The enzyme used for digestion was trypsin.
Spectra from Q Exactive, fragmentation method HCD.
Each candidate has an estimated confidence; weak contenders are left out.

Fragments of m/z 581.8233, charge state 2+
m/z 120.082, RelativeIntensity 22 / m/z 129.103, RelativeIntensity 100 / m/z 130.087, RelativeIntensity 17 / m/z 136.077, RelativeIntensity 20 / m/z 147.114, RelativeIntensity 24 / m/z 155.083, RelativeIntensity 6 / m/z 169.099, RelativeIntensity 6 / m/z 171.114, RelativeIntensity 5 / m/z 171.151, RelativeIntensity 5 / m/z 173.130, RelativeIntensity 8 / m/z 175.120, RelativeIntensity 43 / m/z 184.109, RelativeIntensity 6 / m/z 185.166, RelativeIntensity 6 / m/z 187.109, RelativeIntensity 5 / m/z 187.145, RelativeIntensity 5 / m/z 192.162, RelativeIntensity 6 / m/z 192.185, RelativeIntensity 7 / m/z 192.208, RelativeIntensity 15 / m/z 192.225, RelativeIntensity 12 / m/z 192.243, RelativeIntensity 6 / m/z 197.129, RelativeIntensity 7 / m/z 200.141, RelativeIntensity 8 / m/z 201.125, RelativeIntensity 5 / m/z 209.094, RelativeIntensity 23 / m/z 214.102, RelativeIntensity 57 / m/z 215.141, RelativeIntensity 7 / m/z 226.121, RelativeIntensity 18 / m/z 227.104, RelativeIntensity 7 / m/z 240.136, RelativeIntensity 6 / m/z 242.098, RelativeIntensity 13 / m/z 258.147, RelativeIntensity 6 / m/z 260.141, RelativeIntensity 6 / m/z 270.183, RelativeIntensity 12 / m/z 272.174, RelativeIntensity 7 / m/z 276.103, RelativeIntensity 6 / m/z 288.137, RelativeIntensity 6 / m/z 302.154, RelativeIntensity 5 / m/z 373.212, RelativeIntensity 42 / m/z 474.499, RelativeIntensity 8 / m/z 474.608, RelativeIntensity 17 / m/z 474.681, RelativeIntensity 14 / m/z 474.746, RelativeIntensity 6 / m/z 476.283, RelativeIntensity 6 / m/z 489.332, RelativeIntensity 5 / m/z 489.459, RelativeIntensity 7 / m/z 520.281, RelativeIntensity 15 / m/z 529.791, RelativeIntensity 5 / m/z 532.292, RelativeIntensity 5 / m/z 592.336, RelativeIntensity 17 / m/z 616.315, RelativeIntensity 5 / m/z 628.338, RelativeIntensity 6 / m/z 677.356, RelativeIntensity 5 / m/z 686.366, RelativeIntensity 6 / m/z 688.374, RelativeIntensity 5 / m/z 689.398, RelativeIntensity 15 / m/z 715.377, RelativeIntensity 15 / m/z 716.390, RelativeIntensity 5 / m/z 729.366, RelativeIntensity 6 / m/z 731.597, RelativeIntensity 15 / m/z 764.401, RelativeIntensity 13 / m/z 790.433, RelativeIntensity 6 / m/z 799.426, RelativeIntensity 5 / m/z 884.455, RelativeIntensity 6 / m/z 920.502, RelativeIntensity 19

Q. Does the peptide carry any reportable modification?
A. No reportable modification.

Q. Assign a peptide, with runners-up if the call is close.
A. NKGVLMFPEK
ID confidence: 0.99
Other candidates: none

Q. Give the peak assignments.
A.
m/z 129.103: y1-H2O
m/z 373.212: y3
m/z 147.114: y1
m/z 120.082: imm(F)
m/z 920.502: y8
m/z 226.121: b2-NH3
m/z 130.087: y1-NH3
m/z 520.281: y4
m/z 764.401: y6
m/z 270.183: internal GVL
m/z 272.174: a3
m/z 790.433: b7
m/z 258.147: y2-H2O

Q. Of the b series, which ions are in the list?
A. b7.